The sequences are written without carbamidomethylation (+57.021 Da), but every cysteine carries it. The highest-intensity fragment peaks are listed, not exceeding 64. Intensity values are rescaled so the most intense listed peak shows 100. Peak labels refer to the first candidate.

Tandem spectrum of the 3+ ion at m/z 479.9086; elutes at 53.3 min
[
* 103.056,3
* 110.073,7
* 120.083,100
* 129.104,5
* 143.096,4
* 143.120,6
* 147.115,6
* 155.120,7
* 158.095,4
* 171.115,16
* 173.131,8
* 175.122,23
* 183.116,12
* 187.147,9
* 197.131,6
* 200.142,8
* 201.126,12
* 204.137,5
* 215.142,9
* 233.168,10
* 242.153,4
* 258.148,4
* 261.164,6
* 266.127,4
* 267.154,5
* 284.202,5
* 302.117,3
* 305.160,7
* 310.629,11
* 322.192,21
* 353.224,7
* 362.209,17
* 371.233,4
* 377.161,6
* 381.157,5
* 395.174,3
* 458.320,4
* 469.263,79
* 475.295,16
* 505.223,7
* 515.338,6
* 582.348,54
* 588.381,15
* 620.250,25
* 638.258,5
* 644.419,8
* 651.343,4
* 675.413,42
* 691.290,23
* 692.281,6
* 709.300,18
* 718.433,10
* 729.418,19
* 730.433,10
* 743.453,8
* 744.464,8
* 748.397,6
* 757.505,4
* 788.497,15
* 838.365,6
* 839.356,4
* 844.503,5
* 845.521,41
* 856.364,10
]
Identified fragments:
y1 175.122
y2 322.192
y3 469.263
y4 582.348
y5 729.418
b3 395.174
b5 638.258
b6 709.300
b7 856.364
y1-17 158.095
b3-18 377.161
b4-18 505.223
b5-18 620.250
b5-18^2 310.629
b6-18 691.290
b7-18 838.365
internal FL-28 233.168
internal FL 261.164
internal QH 266.127
internal HQD 381.157
imm. H 110.073
imm. F 120.083
Assignment: EQHQDAFLFFR
Reliability: firm, 99%
Modifications: none; Calculated monoisotopic mass: 1436.6837 Da; Intensity explained: 54%; Order taken from the database: E1-H3, Q4-D5
Apparently also in the isolation window: LGISLLGTGK [z=2] - y1 147.115, b2 171.115, y2 204.137, b3 284.202, y4 362.209, b4 371.233, y5 475.295, y6 588.381, y7 675.413, y8 788.497, y9 845.521

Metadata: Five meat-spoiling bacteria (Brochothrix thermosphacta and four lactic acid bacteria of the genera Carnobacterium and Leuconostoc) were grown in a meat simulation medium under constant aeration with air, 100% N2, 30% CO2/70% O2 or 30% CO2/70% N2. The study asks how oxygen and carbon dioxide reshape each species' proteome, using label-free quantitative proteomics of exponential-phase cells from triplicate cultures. Sample details: material: bacterial cells; medium: meat simulation medium; time: exponential growth phase. Enzymatic digestion was performed using trypsin. The instrument in this experiment was Q Exactive HF-X; ions were fragmented by HCD.